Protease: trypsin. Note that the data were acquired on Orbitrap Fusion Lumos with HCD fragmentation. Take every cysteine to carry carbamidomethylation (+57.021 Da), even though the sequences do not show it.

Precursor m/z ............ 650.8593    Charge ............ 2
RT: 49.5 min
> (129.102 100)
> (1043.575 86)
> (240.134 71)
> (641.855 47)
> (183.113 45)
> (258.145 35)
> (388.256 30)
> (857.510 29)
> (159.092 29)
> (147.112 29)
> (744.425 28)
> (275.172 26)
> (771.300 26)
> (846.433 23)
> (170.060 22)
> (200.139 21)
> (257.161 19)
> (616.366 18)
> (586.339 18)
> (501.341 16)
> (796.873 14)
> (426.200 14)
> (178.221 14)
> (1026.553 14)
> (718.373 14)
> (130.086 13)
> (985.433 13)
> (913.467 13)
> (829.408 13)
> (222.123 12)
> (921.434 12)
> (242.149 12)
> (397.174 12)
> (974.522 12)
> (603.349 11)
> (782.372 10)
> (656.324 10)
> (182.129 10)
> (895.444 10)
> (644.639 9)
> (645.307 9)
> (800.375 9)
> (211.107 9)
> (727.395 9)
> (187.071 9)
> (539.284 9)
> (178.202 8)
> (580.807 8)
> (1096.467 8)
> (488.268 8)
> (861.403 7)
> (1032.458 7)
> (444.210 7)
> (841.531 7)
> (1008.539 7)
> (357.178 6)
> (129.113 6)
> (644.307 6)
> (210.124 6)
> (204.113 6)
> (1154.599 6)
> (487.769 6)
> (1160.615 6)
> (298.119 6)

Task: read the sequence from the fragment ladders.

Neutral precursor mass: 1299.704 Da, from m/z 650.8593 at charge 2+.

Here is the y series, read from the C-terminus and starting from water plus a proton (19.018):
y1 147.112: +128.094 = K
y2 275.172: +128.060 = Q
y3 388.256: +113.084 = L/I
y4 501.341: +113.085 = L/I
y5 616.366: +115.025 = D
y6 744.425: +128.059 = Q
y7 857.510: +113.085 = L/I
y? 1043.575: +186.065 = a gap that could be W, or A + D, or E + G
Subtracting the last y ion from MH+: 257.14 = a gap that could be A + W, or E + K, or R + T

b-ion ladder, read starting at the N-terminus, from a single proton (1.007):
b2 258.145: +257.138 = a gap that could be E + K, or R + T
b? 444.210: +186.065 = a gap that could be W, or A + D, or E + G
b? 800.375: +356.165 = an open gap
b? 913.467: +113.092 = L/I
b? 1026.553: +113.086 = L/I
b? 1154.599: +128.046 = Q
What remains between the final b ion and the whole peptide (MH+, less water)? 128.10 = K

Together the steps give (257.138 Da)(186.065 Da)LQDLLQK, with each open stretch written as its mass. L is written for L/I.

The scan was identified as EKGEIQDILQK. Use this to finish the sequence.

EK weighs 257.138, for the gap of 257.138.
GE weighs 186.064, for the gap of 186.065.
Peptide mass: 1299.703 Da (calculated).

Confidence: 0.99
Peak identities: [(129.102, "y1-H2O"), (130.086, "y1-NH3"), (147.112, "y1"), (187.071, "internal-GE"), (240.134, "b2-H2O"), (242.149, "internal-IQ"), (257.161, "y2-H2O"), (258.145, "b2"), (275.172, "y2"), (388.256, "y3"), (426.200, "b4-H2O"), (444.210, "b4"), (501.341, "y4"), (539.284, "b5-H2O"), (586.339, "y10++"), (616.366, "y5"), (641.855, "parent-H2O++"), (727.395, "y6-NH3"), (744.425, "y6"), (782.372, "b7-H2O"), (800.375, "b7"), (857.510, "y7"), (913.467, "b8"), (1008.539, "b9-H2O"), (1026.553, "b9"), (1043.575, "y9"), (1154.599, "b10")]
Probably co-isolated: QVEGMEDWKQDSQLQK (3+), giving b3 357.178, y5 603.349, y6 718.373, y7 846.433, y8 974.522, y9 1160.615